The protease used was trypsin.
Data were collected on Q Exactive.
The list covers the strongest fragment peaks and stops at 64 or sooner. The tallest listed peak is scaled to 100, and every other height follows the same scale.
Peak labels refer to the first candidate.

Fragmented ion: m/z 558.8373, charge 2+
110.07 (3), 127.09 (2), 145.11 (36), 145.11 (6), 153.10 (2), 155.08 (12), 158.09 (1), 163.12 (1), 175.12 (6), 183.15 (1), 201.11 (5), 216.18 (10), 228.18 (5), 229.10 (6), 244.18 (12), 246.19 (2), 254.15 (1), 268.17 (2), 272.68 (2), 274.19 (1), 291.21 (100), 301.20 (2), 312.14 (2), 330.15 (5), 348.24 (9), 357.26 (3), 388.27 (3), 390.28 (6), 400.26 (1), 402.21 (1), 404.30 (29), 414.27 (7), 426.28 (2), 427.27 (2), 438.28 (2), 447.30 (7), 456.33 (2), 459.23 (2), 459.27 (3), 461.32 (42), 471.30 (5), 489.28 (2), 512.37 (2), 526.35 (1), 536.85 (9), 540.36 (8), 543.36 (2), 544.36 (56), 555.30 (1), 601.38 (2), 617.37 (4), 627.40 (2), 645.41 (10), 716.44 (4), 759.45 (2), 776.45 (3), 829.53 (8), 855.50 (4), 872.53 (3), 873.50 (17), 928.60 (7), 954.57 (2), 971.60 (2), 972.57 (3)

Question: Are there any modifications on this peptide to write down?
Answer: Yes, the peptide has an iTRAQ 4-plex tag on the N-terminus and an iTRAQ 4-plex tag on K8.

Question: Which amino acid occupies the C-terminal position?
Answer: That is lysine (K).

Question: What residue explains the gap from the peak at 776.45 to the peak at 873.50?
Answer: Measured gap 97.05 versus residue mass 97.05: a match to proline (P).

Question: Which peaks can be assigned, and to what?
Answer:
* 127.09 = internal PG-CO
* 145.11 = cleaved tag
* 155.08 = internal PG
* 201.11 = internal PM-CO
* 216.18 = a1
* 229.10 = internal PM
* 244.18 = b1
* 254.15 = internal PGV
* 272.68 = y4²⁺
* 274.19 = y1-NH3
* 291.21 = y1
* 312.14 = internal PMT-H2O
* 330.15 = internal PMT
* 390.28 = y2
* 447.30 = y3
* 526.35 = y4-H2O
* 544.36 = y4
* 555.30 = b4-H2O
* 627.40 = y5-H2O
* 645.41 = y5
* 776.45 = y6
* 855.50 = y7-H2O
* 873.50 = y7

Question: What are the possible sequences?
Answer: [iTRAQ4plex]-VPMTPGVK[iTRAQ4plex]
Chance of being right: 99%

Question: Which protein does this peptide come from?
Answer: Sarcoplasmic/endoplasmic reticulum calcium ATPase 2 (Atp2a2, O55143), residues 534 to 541.